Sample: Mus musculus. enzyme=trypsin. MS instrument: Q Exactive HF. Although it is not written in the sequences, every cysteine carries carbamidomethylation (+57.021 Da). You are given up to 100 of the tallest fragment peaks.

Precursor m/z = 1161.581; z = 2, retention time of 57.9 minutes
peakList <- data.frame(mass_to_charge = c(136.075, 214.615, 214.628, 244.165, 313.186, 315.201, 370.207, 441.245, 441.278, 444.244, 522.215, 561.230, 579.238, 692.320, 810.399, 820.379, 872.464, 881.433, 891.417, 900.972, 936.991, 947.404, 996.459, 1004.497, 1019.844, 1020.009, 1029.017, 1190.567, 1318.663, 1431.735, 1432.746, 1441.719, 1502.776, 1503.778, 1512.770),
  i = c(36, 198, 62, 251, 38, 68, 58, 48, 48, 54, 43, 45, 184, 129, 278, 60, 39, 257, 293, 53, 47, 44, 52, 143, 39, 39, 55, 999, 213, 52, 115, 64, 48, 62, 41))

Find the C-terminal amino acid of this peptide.
It is lysine (K).

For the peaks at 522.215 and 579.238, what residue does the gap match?
Between the peaks lies a gap of 57.023, matching glycine (G), for which the residue mass is 57.021.

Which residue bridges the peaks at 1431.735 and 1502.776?
The residue mass of alanine (A) is 71.037, which matches the gap of 71.041.

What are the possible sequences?
SAYEAGIQALKPPDAPGPDEAPK
Confidence in the match: almost certain
Not ruled out: none in contention

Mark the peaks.
136.075 → Imm-Y
244.165 → y2
313.186 → internal-IQA
315.201 → y3
370.207 → internal-AGIQ
441.278 → internal-QALK
444.244 → y4
522.215 → b5
561.230 → b6-H2O
579.238 → b6
692.320 → b7
810.399 → y8
820.379 → b8
872.464 → y17++
881.433 → y9
891.417 → b9
900.972 → y18++
996.459 → y10
1004.497 → b10
1190.567 → y12
1318.663 → y13
1431.735 → y14
1441.719 → b14
1502.776 → y15
1503.778 → y15 isotope
1512.770 → b15

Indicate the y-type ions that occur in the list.
y2, y3, y4, y8, y9, y10, y12, y13, y14, y15, y17 and y18.

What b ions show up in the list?
b5, b6, b7, b8, b9, b10, b14 and b15.

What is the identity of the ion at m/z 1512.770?
m/z 1512.770 is due to b15, that is, the first 15 residues (SAYEAGIQALKPPDA), charge 1+.

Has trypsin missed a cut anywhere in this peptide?
No, none.